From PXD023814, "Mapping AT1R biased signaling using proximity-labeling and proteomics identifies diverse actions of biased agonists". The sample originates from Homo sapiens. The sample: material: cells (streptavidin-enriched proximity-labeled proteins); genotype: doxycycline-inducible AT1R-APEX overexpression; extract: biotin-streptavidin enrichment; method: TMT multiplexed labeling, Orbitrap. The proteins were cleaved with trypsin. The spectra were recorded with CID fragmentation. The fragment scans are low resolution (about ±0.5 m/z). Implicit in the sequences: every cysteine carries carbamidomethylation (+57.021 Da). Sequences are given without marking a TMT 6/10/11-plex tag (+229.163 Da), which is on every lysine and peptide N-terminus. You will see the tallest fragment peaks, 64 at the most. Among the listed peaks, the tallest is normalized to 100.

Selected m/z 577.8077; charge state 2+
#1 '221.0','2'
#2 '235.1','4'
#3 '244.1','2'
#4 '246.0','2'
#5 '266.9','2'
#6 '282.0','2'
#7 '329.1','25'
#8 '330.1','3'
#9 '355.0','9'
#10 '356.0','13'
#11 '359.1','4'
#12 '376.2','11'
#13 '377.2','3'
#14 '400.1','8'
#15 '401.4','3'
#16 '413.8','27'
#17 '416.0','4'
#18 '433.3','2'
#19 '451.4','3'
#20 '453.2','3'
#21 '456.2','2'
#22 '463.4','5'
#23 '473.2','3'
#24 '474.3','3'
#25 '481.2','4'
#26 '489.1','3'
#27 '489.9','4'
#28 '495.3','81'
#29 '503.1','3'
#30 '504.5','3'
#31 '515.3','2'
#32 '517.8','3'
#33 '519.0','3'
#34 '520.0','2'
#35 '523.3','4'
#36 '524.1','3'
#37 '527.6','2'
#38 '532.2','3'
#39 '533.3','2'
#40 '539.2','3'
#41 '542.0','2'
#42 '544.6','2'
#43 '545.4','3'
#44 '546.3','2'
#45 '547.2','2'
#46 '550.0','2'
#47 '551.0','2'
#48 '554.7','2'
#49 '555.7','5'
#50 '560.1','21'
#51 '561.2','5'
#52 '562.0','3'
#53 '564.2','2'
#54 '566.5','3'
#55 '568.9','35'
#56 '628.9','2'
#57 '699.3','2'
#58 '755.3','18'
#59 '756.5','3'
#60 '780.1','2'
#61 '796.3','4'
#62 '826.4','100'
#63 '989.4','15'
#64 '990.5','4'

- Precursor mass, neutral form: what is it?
  The expression (m/z − 1.00728) × 2 evaluates to 1153.601 Da.

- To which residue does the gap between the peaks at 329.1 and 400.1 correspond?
  Observed 71.0, residue mass 71.0, matched to alanine (A).

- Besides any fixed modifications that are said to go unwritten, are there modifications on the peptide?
  No, there is none to report.

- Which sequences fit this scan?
  1. EPLWAYF: 99%

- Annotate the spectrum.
  y2 (329.1), b1 (359.1), y3 (400.1), b2 (456.2), precursor-H2O 2+ (568.9), b4 (755.3), y6 (796.3), b5 (826.4), b6 (989.4), b6 isotope (990.5)

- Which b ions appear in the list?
  b1, b2, b4, b5 and b6.

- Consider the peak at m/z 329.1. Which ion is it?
  Assignment for m/z 329.1: y2, i.e. the last 2 residues (YF), charge 1+.

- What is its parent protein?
  Non-receptor tyrosine-protein kinase TYK2 (TYK2, P29597), residues 371 to 377.

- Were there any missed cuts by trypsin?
  No missed cleavages.